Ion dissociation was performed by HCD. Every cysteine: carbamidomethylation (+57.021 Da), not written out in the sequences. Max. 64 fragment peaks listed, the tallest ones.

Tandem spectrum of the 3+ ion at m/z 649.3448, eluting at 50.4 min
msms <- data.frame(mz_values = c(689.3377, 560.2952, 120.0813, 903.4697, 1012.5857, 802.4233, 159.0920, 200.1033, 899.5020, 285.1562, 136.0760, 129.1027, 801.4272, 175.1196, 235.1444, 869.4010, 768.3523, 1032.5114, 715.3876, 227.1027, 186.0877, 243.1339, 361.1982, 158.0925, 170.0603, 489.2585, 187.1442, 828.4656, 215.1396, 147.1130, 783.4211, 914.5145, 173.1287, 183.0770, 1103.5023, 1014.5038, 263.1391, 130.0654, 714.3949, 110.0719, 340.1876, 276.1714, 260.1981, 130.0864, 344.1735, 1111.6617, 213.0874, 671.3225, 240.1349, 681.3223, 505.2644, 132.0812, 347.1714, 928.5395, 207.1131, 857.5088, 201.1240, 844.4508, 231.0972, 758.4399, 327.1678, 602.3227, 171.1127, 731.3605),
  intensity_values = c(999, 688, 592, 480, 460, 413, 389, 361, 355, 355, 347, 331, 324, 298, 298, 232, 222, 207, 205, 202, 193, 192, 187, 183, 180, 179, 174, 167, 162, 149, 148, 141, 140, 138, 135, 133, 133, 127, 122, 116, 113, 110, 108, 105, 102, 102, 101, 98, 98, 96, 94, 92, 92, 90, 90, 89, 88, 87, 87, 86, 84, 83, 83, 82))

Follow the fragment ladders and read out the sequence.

From precursor m/z 649.3448 and charge 3+, the neutral mass comes to 1945.013 Da.

Start at 19.018 (water plus a proton) and follow the y series from the C-terminus:
y1 175.1196: +156.1018 = R
y2 361.1982: +186.0786 = W
y3 489.2585: +128.0603 = Q
y4 560.2952: +71.0367 = A
y5 689.3377: +129.0425 = E
y6 802.4233: +113.0856 = L/I
y7 903.4697: +101.0464 = T
y8 1032.5114: +129.0417 = E
From the last y ion to the whole peptide (MH+): 913.51 = residues not identified by this step

b series from the N-terminal end, starting value H+ (1.007):
b2 200.1033: +199.0960 = a gap, perhaps A + Q
b3 347.1714: +147.0681 = F
b 714.3949: +367.2235 = residues not identified by this step
b 801.4272: +87.0323 = S
b 914.5145: +113.0873 = L/I

Putting the steps together: <199.0960>F<367.2235>SLETLEAQWR. This is not a full sequence. Mass does not tell L from I, so L stands for either.

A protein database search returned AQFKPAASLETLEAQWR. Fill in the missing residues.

199.0960 Da is AQ, whose residues add up to 199.096.
367.2235 Da is KPAA, whose residues add up to 367.222.
The whole peptide comes to 1945.006 Da, against 1945.013 measured.

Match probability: 0.99
Fragment assignments: 120.0813 [imm(F)]; 158.0925 [y1-NH3+]; 159.0920 [imm(W)]; 173.1287 [int. SL-CO]; 175.1196 [y1+]; 183.0770 [b2-NH3+]; 187.1442 [int. TL-CO]; 200.1033 [b2+]; 201.1240 [int. SL]; 213.0874 [int. ET-H2O]; 215.1396 [int. TL]; 231.0972 [int. ET]; 240.1349 [int. PAA]; 243.1339 [int. LE]; 276.1714 [int. FK]; 327.1678 [int. PAAS]; 344.1735 [y2-NH3+]; 347.1714 [b3+]; 361.1982 [y2+]; 489.2585 [y3+]; 560.2952 [y4+]; 671.3225 [y5-H2O+]; 689.3377 [y5+]; 714.3949 [b7+]; 783.4211 [b8-H2O+]; 801.4272 [b8+]; 802.4233 [y6+]; 903.4697 [y7+]; 914.5145 [b9+]; 1014.5038 [y8-H2O+]; 1032.5114 [y8+]